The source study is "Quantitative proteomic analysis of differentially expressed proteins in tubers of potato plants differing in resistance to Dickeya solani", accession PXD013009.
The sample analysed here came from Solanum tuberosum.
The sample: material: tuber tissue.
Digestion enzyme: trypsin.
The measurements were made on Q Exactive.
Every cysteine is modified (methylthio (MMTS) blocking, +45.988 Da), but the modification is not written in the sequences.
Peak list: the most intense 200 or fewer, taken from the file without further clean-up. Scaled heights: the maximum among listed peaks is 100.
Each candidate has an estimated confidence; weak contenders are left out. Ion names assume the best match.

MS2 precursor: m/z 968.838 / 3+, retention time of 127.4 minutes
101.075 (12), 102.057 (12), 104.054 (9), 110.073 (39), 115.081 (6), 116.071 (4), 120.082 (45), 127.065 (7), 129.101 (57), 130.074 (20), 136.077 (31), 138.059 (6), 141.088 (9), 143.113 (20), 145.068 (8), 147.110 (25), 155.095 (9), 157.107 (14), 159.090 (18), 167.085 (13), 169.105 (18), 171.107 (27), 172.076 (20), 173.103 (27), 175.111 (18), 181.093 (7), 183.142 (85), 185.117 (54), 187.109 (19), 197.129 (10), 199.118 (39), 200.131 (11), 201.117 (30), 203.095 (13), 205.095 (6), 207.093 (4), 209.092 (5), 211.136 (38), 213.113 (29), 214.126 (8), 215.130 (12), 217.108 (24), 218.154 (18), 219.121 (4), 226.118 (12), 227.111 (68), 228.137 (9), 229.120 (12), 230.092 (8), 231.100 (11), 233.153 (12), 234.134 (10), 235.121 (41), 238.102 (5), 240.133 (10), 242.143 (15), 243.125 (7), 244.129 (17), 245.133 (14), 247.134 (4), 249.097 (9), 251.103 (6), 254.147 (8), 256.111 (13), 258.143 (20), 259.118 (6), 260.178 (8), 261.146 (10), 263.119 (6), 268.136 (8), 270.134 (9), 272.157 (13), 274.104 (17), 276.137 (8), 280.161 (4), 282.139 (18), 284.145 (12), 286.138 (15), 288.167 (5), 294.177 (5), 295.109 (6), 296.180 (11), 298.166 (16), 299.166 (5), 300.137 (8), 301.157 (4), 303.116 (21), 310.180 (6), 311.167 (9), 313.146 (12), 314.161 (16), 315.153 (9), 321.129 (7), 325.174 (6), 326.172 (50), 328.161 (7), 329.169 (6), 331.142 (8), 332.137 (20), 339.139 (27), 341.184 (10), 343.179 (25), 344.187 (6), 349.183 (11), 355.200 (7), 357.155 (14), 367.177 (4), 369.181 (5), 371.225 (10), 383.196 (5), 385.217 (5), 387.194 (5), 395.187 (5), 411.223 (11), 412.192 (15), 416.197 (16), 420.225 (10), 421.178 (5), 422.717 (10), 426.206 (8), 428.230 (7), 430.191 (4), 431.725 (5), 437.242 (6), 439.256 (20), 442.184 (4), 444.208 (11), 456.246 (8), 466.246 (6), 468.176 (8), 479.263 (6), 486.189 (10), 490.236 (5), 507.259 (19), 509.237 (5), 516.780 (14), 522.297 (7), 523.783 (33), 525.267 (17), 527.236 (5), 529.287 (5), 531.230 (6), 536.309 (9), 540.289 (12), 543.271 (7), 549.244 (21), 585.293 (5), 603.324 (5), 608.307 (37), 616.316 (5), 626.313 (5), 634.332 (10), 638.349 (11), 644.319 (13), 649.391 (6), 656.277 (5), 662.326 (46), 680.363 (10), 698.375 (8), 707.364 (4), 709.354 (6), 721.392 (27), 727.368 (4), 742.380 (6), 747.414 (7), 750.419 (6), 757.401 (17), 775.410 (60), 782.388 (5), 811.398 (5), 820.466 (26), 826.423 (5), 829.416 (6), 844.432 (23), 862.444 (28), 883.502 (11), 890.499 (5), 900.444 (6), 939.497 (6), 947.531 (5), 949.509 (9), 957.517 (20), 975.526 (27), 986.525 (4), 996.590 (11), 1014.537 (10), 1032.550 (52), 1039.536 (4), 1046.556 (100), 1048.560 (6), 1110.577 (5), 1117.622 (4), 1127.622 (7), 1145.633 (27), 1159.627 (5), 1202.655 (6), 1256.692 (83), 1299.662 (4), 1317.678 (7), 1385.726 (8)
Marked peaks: y1 at 147.110, y4 at 420.225, y5 at 507.259, y6 at 608.307, y7 at 721.392, y8 at 820.466, y9 at 949.509, y10 at 1046.556, y10++ at 523.783, y11 at 1159.627, y12 at 1256.692, y13 at 1385.726, b2 at 235.121, b4 at 421.178, b5 at 549.244, b6 at 662.326, b7 at 775.410, b8 at 862.444, b8++ at 431.725, b9 at 975.526, b10 at 1032.550, b10++ at 516.780, b11 at 1145.633, b12 at 1202.655, b13 at 1317.678, y5-NH3 at 490.236, y9-H2O++ at 466.246, b2-H2O at 217.108, b3-H2O at 332.137, b5-H2O at 531.230, b6-H2O at 644.319, b7-H2O at 757.401, b8-H2O at 844.432, b8-H2O++ at 422.717, b9-H2O at 957.517, b9-H2O++ at 479.263, b10-H2O at 1014.537, b11-H2O at 1127.622, b13-H2O at 1299.662, a6 at 634.332, a7 at 747.414, a9 at 947.531, int(GIG) at 228.137, int(SLG-H2O) at 240.133, int(SLG) at 258.143, int(GDT) at 274.104, int(IGD) at 286.138, int(PEV) at 326.172, int(EPIP) at 437.242, int(IPEV) at 439.256, int(PDAQI) at 525.267, int(PIPEV) at 536.309, int(PDAQII) at 638.349, int(PIPEVI) at 649.391, imm. E at 102.057, imm. M at 104.054, imm. H at 110.073
Suggested sequence: HPDAQIISLGIGDTTEPIPEVITSAMAK (confident, 99%)
Mods: none
Elemental formula: C127H210N32O43S
Calculated monoisotopic mass: 2903.4950 Da
Bond coverage: 22 of 27
Precursor neutral mass: 2903.492 Da
Stretches of unproven order: H1-P2, D3-A4, A25-A27